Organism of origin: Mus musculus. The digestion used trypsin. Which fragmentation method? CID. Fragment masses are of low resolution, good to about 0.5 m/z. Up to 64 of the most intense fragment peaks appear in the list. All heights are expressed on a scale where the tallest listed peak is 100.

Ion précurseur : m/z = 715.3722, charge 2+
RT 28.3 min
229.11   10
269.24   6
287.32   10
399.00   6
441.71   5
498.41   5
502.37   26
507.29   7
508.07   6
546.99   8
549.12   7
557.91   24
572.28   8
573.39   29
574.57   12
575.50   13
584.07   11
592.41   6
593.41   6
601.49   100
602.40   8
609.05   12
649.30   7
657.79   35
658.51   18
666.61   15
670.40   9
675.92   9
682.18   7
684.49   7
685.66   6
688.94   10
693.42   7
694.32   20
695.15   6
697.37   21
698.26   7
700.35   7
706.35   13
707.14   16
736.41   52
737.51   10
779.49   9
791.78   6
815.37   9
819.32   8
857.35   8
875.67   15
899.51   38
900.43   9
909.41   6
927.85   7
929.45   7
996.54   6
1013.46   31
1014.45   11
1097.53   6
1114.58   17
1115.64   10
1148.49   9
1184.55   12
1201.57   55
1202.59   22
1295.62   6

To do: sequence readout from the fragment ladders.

Neutral mass 1428.730 Da (precursor m/z 715.3722, 2+).

From the C-terminus, the y series, with water plus one proton (19.018) as its origin:
y2 287.32: +268.30 = tentatively H + M, order unknown
y4 502.37: +215.05 = tentatively K/Q + S, or N + T, order unknown
y5 573.39: +71.02 = A
y6 736.41: +163.02 = Y
y7 899.51: +163.10 = Y
y8 1013.46: +113.95 = N
y9 1114.58: +101.12 = T
y10 1201.57: +86.99 = S
Between the last y ion and the whole peptide (MH+): 228.17 = tentatively D + L/I, or E + V, or M + P, or N + N, order unknown

Take a proton (1.007) as the start and read the b series from the N-terminus:
b2 229.11: +228.10 = tentatively D + L/I, or E + V, or M + P, or N + N, order unknown
b? 694.32: +465.21 = an open gap
b? 857.35: +163.03 = Y

What the steps support is <gap 228.10>STNYYA<gap 215.05><gap 268.30>; they leave the rest open.

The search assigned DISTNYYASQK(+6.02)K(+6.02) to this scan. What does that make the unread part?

Gap 228.10 -> DI (228.111)
Gap 215.05 -> SQ (215.091)
Gap 268.30 -> K(+6.02)K(+6.02) (268.230)
The whole peptide comes to 1428.729 Da, against 1428.730 measured.

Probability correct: 99%
Fragment ions:
| m/z | ion |
|---|---|
| 287.32 | y_2 |
| 502.37 | y_4 |
| 573.39 | y_5 |
| 736.41 | y_6 |
| 899.51 | y_7 |
| 1013.46 | y_8 |
| 507.29 | y_8^2 |
| 1114.58 | y_9 |
| 557.91 | y_9^2 |
| 1201.57 | y_10 |
| 601.49 | y_10^2 |
| 657.79 | y_11^2 |
| 229.11 | b_2 |
| 694.32 | b_6 |
| 857.35 | b_7 |
| 269.24 | y_2-H2O |
| 996.54 | y_8-NH3 |
| 498.41 | y_8-H2O^2 |
| 1097.53 | y_9-NH3 |
| 1184.55 | y_10-NH3 |
| 592.41 | y_10-H2O^2 |
| 706.35 | prec-H2O^2 |
| 574.57 | y_5 M+1 |
| 695.15 | b_6 M+1 |
| 737.51 | y_6 M+1 |
| 900.43 | y_7 M+1 |
| 1014.45 | y_8 M+1 |
| 1115.64 | y_9 M+1 |
| 1202.59 | y_10 M+1 |